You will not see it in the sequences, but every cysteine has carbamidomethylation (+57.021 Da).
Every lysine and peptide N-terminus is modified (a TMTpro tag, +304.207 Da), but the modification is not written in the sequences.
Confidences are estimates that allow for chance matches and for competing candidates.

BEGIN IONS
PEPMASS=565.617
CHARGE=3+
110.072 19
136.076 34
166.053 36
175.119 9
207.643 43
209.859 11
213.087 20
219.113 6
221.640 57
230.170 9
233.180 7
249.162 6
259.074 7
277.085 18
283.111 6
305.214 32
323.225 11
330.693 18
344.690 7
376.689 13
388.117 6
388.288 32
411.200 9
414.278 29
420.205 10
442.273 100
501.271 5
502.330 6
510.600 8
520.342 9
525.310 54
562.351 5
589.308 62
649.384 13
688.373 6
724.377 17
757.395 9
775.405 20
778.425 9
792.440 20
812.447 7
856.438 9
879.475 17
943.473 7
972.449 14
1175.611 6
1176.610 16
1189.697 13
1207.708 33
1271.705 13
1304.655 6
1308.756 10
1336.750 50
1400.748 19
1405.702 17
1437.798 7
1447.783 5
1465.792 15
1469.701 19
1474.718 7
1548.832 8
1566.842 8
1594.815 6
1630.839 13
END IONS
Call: HM(+15.99)YSKEEM(+15.99), 0.99
Modifications: oxidation on M2 and oxidation on M8; Chemical formula: C60[13C]14H117N13[15N]4O23S2; Theoretical neutral mass: 1693.8301 Da; Explained intensity: 67%; Cleavages seen: 7 of 7; Precursor neutral mass: 1693.829 Da; Residues the ladder does not order: none
Matched peaks: 166.053 [y1 +M(+15.99)]; 856.438 [y4 +KEE]; 943.473 [y5 +S]; 442.273 [b1 +H]; 221.640 [b1++]; 589.308 [b2 +M(+15.99)]; 376.689 [b3++ +Y]; 420.205 [b4++ +S]; 1271.705 [b5 +K]; 1400.748 [b6 +E]; 277.085 [y2-H2O]; 792.440 [y4-CH4SO]; 879.475 [y5-CH4SO]; 525.310 [b2-CH4SO]; 688.373 [b3-CH4SO]; 775.405 [b4-CH4SO]; 411.200 [b4-H2O++]; 1207.708 [b5-CH4SO]; 1336.750 [b6-CH4SO]; 1465.792 [b7-CH4SO]; 414.278 [a1]; 724.377 [a3]; 502.330 [int. SK-H2O]; 520.342 [int. SK]; 562.351 [int. KE]; 649.384 [int. SKE]; 778.425 [int. SKEE]; 812.447 [int. YSKE]; 110.072 [imm. H]; 136.076 [imm. Y]; 305.214 [intact tag]

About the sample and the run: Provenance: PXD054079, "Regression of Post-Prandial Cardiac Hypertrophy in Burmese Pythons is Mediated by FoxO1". organism=Python bivittatus. Recorded for this sample: material: heart ventricle tissue; mixed: pooled feeding timepoints (TMT multiplex). The protein sample was treated with trypsin for digestion. Measurements were performed with Q Exactive HF-X as the instrument. The peak lists were processed by MaxQuant, which moves fragments of known charge to their 1+ m/z.